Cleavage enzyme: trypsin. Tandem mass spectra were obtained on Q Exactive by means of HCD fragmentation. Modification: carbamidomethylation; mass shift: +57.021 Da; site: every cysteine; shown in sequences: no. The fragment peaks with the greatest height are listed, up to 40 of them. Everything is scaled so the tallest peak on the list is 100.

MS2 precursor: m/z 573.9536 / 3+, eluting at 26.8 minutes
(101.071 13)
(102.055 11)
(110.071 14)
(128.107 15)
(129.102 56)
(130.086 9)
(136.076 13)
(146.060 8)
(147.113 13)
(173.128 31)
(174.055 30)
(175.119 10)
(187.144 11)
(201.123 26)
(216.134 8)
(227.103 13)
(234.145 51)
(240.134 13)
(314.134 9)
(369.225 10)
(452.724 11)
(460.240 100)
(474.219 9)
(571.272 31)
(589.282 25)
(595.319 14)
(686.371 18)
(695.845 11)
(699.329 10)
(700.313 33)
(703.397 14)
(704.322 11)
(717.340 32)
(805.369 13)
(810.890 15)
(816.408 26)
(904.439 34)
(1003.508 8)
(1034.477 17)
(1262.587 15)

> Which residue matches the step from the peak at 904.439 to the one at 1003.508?
Here the gap is 99.069, a match for valine (V) with its residue mass of 99.068.

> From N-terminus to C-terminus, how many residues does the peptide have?
Its length is 14 residues.

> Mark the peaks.
101.071 imm Q; 102.055 imm E; 129.102 y1-18; 130.086 y1-17; 147.113 y1; 173.128 a2; 201.123 b2; 216.134 y2-18; 227.103 internal-EP; 234.145 y2; 314.134 internal-PES; 452.724 b7^2; 460.240 y4; 474.219 internal-TEKD; 571.272 y5-18; 589.282 y5; 686.371 b6; 695.845 y11^2; 699.329 y6-18; 700.313 y6-17; 717.340 y6; 810.890 y13^2; 816.408 y7; 904.439 b7; 1003.508 b8; 1034.477 y8; 1262.587 y10

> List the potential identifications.
VTEKDIW(+31.99)VQEPESK, high, 90%

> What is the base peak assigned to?
That's y4 at m/z 460.240, in other words the last 4 residues (PESK), charge 1+.

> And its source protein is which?
Amine oxidase [flavin-containing] A (MAOA, P21397), residues 466 to 479.